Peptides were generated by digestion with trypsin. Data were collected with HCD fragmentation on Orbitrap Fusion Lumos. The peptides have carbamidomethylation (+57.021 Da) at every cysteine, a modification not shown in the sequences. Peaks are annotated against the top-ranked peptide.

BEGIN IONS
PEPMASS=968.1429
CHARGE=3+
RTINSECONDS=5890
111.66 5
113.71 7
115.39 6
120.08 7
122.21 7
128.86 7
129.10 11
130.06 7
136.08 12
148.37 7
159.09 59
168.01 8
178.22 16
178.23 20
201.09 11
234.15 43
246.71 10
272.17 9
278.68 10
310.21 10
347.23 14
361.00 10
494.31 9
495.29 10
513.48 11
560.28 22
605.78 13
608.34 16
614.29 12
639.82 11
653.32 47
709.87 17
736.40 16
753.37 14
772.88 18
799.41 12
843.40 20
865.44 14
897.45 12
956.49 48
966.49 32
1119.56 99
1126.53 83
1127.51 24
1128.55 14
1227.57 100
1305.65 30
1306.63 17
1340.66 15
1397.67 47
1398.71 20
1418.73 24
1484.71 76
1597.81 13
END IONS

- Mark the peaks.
  234.15 (y(2)), 347.23 (y(3)), 608.34 (y(5)), 736.40 (y(6)), 865.44 (y(7)), 966.49 (y(8)), 1126.53 (y(9)), 1227.57 (y(10)), 614.29 (y(10)^2), 1340.66 (y(11)), 1397.67 (y(12)), 1484.71 (y(13)), 1597.81 (y(14)), 799.41 (y(14)^2), 201.09 (b(2)), 843.40 (b(8)), 956.49 (b(9)), 1119.56 (b(10)), 560.28 (b(10)^2), 1305.65 (b(11)), 653.32 (b(11)^2), 1418.73 (b(12)), 709.87 (b(12)^2), 753.37 (b(13)^2), 129.10 (y(1)-H2O), 605.78 (y(10)-NH3^2), 772.88 (b(14)-H2O^2), 310.21 (int. PVL), 120.08 (imm(F)), 136.08 (imm(Y)), 159.09 (imm(W))

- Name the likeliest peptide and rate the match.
  AETGKCPVLYWLSGLTCTEQNFISK, probability 0.99

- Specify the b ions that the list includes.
  b2, b8, b9, b10, b11, b12 and b13.

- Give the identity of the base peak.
  That peak, m/z 1227.57, is y(10): the last 10 residues (TCTEQNFISK), charge 1+.

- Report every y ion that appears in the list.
  y2, y3, y5, y6, y7, y8, y9, y10, y11, y12, y13 and y14.